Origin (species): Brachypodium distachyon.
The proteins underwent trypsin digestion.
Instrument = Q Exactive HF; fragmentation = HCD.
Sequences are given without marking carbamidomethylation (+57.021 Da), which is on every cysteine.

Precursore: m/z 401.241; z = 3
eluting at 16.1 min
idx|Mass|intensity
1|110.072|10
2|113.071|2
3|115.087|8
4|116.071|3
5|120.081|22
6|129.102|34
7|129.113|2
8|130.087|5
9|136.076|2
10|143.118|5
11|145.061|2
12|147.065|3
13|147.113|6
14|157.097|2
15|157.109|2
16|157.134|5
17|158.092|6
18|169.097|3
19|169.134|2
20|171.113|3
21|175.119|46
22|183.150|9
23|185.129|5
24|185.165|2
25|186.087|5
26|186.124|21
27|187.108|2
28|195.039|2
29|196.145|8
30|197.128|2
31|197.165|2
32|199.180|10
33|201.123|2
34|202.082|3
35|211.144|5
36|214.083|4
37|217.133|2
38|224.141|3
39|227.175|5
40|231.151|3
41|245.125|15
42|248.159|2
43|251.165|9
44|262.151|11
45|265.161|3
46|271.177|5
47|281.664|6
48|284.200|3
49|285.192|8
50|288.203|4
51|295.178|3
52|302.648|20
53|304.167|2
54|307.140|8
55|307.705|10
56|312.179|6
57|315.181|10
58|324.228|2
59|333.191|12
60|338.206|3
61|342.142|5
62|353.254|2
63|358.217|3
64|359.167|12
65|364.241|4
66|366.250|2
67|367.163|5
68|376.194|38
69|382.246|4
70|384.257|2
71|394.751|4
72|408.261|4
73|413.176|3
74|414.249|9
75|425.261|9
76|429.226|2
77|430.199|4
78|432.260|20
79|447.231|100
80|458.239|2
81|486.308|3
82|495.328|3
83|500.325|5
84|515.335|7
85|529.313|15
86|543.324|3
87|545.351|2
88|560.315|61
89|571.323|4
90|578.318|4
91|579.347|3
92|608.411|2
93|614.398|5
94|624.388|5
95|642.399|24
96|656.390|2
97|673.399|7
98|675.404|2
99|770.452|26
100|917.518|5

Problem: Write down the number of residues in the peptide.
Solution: 11 residues.

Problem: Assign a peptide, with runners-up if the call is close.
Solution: VGKFPLLANSR
Match confidence: firm

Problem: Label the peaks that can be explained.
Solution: 175.119 y1 +R | 262.151 y2 +S | 376.194 y3 +N | 447.231 y4 +A | 560.315 y5 +L | 673.399 y6 +L | 770.452 y7 +P | 917.518 y8 +F | 157.097 b2 +VG | 285.192 b3 +K | 432.260 b4 +F | 529.313 b5 +P | 265.161 b5++ | 642.399 b6 +L | 157.109 y1-H2O | 158.092 y1-NH3 | 245.125 y2-NH3 | 359.167 y3-NH3 | 414.249 b4-H2O | 624.388 b6-H2O | 129.102 a2 | 157.134 internal-LA-CO | 183.150 internal-PL-CO | 185.129 internal-LA | 186.087 internal-AN | 186.124 internal-GK | 199.180 internal-LL-CO | 202.082 internal-NS | 211.144 internal-PL | 227.175 internal-LL | 324.228 internal-PLL | 333.191 internal-GKF | 486.308 internal-KFPL | 120.081 immonium F | 129.113 immonium R

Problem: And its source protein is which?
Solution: Dihydrolipoyl dehydrogenase (LOC100823154, I1HF32), residues 413 to 423 (other genes whose proteins hold it: 1).

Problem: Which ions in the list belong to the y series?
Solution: y1, y2, y3, y4, y5, y6, y7 and y8.

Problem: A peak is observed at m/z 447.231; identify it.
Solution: The m/z 447.231 peak is y4, meaning the last 4 residues (ANSR), charge 1+.

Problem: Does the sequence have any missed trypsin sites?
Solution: The missed-cleavage count is 1, with no cut after K3.